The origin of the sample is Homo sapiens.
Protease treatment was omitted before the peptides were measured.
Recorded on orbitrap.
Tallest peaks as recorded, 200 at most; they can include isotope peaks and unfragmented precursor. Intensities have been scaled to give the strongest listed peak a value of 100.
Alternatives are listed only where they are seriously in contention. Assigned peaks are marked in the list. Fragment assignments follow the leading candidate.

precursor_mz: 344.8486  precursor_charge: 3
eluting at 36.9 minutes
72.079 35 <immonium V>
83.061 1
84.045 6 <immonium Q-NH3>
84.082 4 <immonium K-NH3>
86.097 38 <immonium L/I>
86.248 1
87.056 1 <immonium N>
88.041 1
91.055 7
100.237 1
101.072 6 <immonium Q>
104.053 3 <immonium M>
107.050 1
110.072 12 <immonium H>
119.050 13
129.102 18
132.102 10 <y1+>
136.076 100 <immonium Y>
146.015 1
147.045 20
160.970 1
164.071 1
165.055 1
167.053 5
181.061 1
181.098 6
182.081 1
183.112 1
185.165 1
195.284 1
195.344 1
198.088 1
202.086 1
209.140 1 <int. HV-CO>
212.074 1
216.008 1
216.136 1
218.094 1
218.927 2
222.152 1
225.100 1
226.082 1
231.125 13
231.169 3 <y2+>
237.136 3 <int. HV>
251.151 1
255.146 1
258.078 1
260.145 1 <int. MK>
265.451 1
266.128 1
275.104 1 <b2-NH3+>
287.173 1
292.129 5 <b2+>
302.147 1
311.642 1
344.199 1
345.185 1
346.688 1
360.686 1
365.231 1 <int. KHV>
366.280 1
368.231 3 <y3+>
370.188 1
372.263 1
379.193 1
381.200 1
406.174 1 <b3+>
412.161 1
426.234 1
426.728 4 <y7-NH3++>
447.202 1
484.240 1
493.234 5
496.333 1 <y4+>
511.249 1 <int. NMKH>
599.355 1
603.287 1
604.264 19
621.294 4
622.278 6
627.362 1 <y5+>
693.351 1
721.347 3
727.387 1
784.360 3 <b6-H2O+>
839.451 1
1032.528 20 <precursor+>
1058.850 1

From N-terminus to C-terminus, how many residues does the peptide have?
Its length is 8 residues.

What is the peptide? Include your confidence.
{"YQNMKHVI": 0.99}

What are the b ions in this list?
b2 and b3.

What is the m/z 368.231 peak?
At m/z 368.231: y3+, corresponding to the last 3 residues (HVI), charge 1+.

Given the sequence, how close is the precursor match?
+1.7 ppm, based on a calculated m/z of 344.8480.